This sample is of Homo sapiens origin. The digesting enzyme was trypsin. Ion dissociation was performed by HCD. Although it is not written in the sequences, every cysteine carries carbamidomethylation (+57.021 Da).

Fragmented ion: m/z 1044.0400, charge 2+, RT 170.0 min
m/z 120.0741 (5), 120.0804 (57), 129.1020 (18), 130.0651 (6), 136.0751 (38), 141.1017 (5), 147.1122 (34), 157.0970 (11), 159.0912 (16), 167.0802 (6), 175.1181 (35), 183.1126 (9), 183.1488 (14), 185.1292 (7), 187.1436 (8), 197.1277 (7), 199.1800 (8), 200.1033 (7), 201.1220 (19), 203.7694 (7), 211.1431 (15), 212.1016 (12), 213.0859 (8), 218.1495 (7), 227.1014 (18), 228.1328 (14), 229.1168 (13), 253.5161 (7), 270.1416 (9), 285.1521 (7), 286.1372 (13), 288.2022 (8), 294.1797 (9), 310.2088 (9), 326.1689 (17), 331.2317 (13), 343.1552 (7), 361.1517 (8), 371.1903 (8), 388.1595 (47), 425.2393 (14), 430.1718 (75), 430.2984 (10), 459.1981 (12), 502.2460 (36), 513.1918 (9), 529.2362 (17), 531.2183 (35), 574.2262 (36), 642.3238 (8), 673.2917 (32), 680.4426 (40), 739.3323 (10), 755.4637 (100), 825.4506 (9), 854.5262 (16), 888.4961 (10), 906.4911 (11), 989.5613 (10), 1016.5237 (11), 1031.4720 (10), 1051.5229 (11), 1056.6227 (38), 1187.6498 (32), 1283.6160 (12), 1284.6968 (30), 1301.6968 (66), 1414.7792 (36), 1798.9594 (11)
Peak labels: 147.1122 [y1] | 218.1495 [y2] | 331.2317 [y3] | 430.2984 [y4] | 755.4637 [y7] | 854.5262 [y8] | 1056.6227 [y10] | 1187.6498 [y11] | 1301.6968 [y12] | 1414.7792 [y13] | 388.1595 [b3] | 459.1981 [b4] | 574.2262 [b5] | 673.2917 [b6] | 1031.4720 [b9] | 129.1020 [y1-H2O] | 201.1220 [y2-NH3] | 1284.6968 [y12-NH3] | 185.1292 [internal LA] | 197.1277 [internal VP] | 227.1014 [internal PE] | 228.1328 [internal IN] | 229.1168 [internal EV] | 286.1372 [internal ADV] | 326.1689 [internal VPE] | 425.2393 [internal VPEV] | 430.1718 [internal WGAD] | 159.0912 [imm. W]
Proposed peptides:
- [Carbamyl]-TWGADVINMTTVPEVVLAK [firm, 99%]
Elemental formula: C93H151N23O29S
Precursor error: -5.5 ppm
Species: Homo sapiens
Stretches of unproven order: T1-G3, P13-V15